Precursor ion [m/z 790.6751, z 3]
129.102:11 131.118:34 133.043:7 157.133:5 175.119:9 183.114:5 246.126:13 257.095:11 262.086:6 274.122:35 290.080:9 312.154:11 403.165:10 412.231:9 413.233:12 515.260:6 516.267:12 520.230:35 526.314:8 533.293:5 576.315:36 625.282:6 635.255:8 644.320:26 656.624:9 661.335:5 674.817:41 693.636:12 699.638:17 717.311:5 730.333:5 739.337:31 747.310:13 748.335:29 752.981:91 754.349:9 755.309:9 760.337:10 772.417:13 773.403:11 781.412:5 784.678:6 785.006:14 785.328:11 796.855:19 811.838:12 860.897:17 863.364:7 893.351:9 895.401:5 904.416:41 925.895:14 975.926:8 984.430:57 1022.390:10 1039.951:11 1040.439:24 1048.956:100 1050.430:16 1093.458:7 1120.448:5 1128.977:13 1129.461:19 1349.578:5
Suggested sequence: LC[+57.0215]EC[+57.0215]SKDEVRTEDLDANC[+57.0215]R - secure
Modifications: carbamidomethylation on C2, carbamidomethylation on C4 and carbamidomethylation on C18 | Formula: C91H152N30O38S3 | Calculated mass: 2369.0046 Da | Precursor error: -0.5 ppm | Share of listed intensity explained: 69% | Protein match: Integrin beta (LOC127368572, A0A8P4KS23) | Protein positions: 517-535 | Measured neutral mass: 2369.003 Da
Assigned peaks: y1 (175.119) | y4 (520.230) | y5 (635.255) | y6 (748.335) | y7 (863.364) | y9 (1093.458) | y10++ (625.282) | y11++ (674.817) | y12++ (739.337) | y13++ (796.855) | y14++ (860.897) | y15++ (904.416) | y16++ (984.430) | y16+++ (656.624) | y17++ (1048.956) | y17+++ (699.638) | y18++ (1128.977) | y18+++ (752.981) | b2 (274.122) | b3 (403.165) | b7 (893.351) | b8 (1022.390) | b13++ (811.838) | b15++ (925.895) | y6-H2O (730.333) | y15-H2O++ (895.401) | y16-NH3++ (975.926) | y17-H2O++ (1039.951) | y17-NH3++ (1040.439) | y18-NH3++ (1120.448) | a2 (246.126) | parent-H2O+++ (784.678) | parent-NH3+++ (785.006) | internal-C[+57.0215]E-CO (262.086) | internal-C[+57.0215]E (290.080) | imm(C(cam)) (133.043)

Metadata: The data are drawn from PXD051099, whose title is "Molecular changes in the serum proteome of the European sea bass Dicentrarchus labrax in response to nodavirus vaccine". Origin (species): Dicentrarchus labrax. Experimental condition: material: blood serum. Digestion protease: trypsin. The spectra were recorded on Orbitrap Exploris 480.